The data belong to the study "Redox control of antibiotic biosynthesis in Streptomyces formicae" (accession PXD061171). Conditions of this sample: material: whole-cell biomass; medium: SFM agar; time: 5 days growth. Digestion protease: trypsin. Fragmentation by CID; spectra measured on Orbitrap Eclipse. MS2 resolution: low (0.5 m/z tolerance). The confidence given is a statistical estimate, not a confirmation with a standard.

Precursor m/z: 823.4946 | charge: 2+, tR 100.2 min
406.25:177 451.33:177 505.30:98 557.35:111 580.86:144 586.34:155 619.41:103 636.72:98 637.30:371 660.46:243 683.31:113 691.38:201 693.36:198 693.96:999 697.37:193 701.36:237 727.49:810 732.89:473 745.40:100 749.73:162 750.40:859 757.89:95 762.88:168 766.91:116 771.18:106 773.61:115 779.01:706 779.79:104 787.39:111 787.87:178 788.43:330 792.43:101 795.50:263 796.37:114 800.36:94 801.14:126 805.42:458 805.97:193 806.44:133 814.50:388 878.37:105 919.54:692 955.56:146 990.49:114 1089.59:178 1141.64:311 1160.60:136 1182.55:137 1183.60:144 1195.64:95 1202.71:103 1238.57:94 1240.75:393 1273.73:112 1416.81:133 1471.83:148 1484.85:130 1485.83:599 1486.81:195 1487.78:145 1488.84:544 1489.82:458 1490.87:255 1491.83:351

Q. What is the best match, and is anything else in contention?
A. (tmtpro)-TVGELDAVLGVLR (high, 99%)

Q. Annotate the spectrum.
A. 727.49 y7, 919.54 b6, 1240.75 y12, 814.50 precursor-H2O^2, 1141.64 y11, 691.38 b4, 1089.59 b8, 406.25 b1, 1471.83 b12, 955.56 y9, 990.49 b7, 557.35 y5, 1202.71 b9, 505.30 b2

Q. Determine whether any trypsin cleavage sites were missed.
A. The peptide contains none.

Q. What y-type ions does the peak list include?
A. y5, y7, y9, y11 and y12.

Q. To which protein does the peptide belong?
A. histidine kinase (KY5_1794, A0A291Q5D5), residues 265 to 277.